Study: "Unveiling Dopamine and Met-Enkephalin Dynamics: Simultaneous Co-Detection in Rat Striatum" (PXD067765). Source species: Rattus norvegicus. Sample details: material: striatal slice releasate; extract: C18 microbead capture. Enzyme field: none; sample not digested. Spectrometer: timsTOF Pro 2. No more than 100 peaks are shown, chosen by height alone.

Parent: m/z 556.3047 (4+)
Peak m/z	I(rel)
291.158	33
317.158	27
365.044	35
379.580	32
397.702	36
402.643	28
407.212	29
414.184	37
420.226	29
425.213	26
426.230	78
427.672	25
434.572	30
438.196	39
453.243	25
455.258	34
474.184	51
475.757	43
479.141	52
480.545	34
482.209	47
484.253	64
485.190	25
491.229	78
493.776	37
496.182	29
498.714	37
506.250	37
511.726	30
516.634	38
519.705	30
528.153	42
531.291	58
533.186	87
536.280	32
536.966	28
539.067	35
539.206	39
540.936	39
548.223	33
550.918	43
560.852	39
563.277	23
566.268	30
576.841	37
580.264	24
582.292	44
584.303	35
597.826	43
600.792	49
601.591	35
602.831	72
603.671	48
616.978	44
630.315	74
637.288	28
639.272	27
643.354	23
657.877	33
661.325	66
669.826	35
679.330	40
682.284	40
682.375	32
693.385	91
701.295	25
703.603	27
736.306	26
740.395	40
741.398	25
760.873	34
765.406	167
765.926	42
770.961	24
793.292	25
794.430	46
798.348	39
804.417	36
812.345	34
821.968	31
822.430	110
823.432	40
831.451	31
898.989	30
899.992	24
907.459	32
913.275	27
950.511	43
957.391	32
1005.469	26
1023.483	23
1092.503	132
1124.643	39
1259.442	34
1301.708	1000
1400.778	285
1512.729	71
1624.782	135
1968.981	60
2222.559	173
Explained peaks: 602.83 = y10^2, 1301.71 = y11, 434.57 = y11^3, 1400.78 = y12, 765.41 = y13^2, 821.97 = y14^2, 898.99 = y16^2, 426.23 = b4, 693.39 = b7, 822.43 = b8, 563.28 = b6-17, 804.42 = b8-18, 794.43 = a8, 741.40 = precursor^3, 682.38 = int. PVVRTE, 823.43 = b8 isotope
Proposed sequence: PQVTGPIEVPVVRTEERKTS (90%)
Molecular formula: C96H164N28O32
Monoisotopic mass: 2221.2066 Da
Precursor error: -7.6 ppm
Explained intensity: 37%
Cleavages seen: 6 of 19
Source protein: Cysteine-rich protein 2 (Crip2, P36201)
Protein positions: 85-104
Taxon: Rattus norvegicus
Precursor neutral mass: 2221.190 Da
Stretches of unproven order: P1-T4, G5-P6, V11-S20